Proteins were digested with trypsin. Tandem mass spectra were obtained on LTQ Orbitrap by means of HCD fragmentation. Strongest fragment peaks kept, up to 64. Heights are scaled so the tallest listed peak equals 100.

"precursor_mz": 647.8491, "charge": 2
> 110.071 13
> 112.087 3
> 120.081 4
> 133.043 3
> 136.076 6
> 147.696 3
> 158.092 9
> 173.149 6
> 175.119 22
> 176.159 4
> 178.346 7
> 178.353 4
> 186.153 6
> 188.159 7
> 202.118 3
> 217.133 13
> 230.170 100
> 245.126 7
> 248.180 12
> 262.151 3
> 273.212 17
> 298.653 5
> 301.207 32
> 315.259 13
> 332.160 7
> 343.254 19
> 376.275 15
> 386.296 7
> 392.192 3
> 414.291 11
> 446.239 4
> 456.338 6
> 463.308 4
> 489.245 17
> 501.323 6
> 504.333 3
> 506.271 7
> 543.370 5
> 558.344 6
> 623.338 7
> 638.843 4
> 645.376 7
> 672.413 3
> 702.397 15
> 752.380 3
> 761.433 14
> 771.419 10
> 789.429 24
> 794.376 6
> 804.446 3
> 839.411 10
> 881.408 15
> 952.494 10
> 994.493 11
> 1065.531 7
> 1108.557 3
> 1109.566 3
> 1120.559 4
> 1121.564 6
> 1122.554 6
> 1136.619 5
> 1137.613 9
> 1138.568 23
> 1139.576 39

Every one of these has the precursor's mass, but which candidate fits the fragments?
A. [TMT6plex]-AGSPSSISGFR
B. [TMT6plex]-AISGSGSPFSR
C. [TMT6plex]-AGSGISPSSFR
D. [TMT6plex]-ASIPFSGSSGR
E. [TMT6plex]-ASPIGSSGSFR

B
Series b and y, matched ions: 3 for A, 13 for B, 4 for C, 5 for D and 3 for E.

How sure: confident, 99%
Interpreted peaks: 175.119 is y1 | 262.151 is y2 | 506.271 is y4 | 794.376 is y8 | 881.408 is y9 | 994.493 is y10 | 301.207 is b1 | 414.291 is b2 | 501.323 is b3 | 558.344 is b4 | 645.376 is b5 | 702.397 is b6 | 789.429 is b7 | 158.092 is y1-NH3 | 245.126 is y2-NH3 | 392.192 is y3-NH3 | 489.245 is y4-NH3 | 771.419 is b7-H2O | 273.212 is a1 | 386.296 is a2 | 761.433 is a7 | 638.843 is p-H2O^2 | 332.160 is internal-SPF | 112.087 is imm R-NH3 | 120.081 is imm F | 230.170 is intact tag
Probable co-eluting peptide: [TMT6plex]-IISEC[Carbamidomethyl]SK[TMT6plex] (2+, m/z 647.87): 376.275 is y1 | 456.338 is b2 | 463.308 is y2 | 543.370 is b3 | 623.338 is y3 | 672.413 is b4 | 752.380 is y4 | 839.411 is y5 | 952.494 is y6